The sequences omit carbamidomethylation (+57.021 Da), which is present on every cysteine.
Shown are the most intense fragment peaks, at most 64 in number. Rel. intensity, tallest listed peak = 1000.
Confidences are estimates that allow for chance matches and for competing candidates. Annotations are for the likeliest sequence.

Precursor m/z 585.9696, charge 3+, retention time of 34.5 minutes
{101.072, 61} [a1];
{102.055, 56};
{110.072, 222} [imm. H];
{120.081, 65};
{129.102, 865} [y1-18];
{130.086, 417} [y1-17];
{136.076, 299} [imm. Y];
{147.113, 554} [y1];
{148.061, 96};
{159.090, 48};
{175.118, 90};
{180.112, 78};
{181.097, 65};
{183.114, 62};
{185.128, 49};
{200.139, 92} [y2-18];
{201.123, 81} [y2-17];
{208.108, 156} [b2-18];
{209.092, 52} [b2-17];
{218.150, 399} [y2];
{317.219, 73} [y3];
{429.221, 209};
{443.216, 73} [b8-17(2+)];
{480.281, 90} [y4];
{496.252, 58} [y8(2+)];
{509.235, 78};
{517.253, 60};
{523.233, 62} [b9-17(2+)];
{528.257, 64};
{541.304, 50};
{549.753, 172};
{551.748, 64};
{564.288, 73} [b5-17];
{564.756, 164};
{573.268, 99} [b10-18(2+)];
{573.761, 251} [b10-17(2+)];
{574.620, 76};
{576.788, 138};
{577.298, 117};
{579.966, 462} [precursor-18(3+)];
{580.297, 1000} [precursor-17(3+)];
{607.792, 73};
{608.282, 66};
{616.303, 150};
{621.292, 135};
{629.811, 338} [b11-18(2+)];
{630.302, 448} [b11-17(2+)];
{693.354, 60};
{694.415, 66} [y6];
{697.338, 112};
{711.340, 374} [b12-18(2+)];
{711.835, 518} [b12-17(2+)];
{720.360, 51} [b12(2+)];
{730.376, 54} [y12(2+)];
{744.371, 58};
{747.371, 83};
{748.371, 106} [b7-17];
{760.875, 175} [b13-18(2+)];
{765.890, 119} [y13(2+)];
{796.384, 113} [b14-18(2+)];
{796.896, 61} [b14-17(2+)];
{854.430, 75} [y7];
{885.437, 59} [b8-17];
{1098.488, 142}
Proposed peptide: QPAQRPSHCTIYVAK
Match confidence: 99%
Precursor error: -0.9 ppm
Intensity explained: 75%
Backbone bonds with an ion: 9 of 14
Protein match: Leucine--tRNA ligase, cytoplasmic (Lars1, Q8BMJ2)
Species: Mus musculus

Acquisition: The specimen is from Mus musculus. Conditions of this sample: strain: E14 mouse embryonic stem cells; material: cell lysate; genotype: stable expression of human PADI4; extract: cyclic peptide pull-down. Digestion enzyme: trypsin. MS2 spectra: HCD, acquired on Q Exactive.